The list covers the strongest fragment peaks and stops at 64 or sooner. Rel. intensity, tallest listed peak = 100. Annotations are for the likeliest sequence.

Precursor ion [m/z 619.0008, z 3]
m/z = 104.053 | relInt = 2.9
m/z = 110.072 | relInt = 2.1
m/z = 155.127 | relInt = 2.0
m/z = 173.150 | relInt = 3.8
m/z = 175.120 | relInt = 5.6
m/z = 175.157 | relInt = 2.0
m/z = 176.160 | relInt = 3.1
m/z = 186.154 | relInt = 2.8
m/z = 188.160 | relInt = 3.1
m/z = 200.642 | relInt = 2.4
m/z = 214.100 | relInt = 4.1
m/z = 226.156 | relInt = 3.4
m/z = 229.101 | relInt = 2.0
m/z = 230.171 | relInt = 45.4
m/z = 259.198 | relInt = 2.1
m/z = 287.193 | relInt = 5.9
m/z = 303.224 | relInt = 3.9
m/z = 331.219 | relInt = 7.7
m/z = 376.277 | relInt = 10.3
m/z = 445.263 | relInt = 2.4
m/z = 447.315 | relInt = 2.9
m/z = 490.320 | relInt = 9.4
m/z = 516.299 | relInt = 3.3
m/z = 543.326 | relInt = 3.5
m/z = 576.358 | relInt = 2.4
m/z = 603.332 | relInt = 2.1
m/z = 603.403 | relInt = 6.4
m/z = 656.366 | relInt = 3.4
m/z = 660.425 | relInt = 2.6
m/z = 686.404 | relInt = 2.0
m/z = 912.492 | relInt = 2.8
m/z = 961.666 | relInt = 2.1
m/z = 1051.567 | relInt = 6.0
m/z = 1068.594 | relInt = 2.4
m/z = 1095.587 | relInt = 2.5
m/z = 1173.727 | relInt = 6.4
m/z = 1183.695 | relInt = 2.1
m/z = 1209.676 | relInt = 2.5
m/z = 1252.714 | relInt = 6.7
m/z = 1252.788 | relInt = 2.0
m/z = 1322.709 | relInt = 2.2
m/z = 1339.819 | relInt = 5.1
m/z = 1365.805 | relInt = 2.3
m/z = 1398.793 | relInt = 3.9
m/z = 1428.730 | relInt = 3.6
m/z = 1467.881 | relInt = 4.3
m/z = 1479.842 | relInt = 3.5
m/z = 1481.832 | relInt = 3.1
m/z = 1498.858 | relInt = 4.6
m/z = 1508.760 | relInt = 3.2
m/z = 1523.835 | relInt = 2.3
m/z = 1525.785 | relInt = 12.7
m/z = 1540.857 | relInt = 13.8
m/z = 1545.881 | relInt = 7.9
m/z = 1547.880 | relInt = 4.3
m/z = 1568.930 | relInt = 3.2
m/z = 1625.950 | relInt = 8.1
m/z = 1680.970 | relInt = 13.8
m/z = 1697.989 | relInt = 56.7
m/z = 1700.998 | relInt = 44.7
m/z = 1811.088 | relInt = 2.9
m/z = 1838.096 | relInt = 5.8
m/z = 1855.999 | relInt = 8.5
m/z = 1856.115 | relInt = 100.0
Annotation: y1+ = 175.120, y5+ = 543.326, y10+ = 1068.594, b1+ = 331.219, b4+ = 656.366, y10-NH3+ = 1051.567, a1+ = 303.224, M immonium = 104.053, tag ion = 230.171
Best hit: [+229.1629]-TPPMMPGSQRPLSAR (prob. 90%)
Precursor mass error: -0.1 ppm; Backbone bonds with an ion: 5 of 14; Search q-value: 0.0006; Species: Homo sapiens; Stretches of unproven order: P2-M4, P6-R10, P11-A14

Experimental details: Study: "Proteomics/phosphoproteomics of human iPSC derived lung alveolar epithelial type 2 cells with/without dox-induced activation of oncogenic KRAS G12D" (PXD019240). Taxon: Homo sapiens. Sample details: strain: iPSC line with NKX2-1 GFP and SFTPC tdTomato reporters; material: iPSC-derived alveolar epithelial type 2 cells; genotype: doxycycline-inducible KRAS G12D in AAVS1; extract: whole proteome; tmt mix: doxycycline vs vehicle. Digest: trypsin. MS used: Q Exactive HF-X. The software merged each recognised isotope cluster into one peak at charge 1.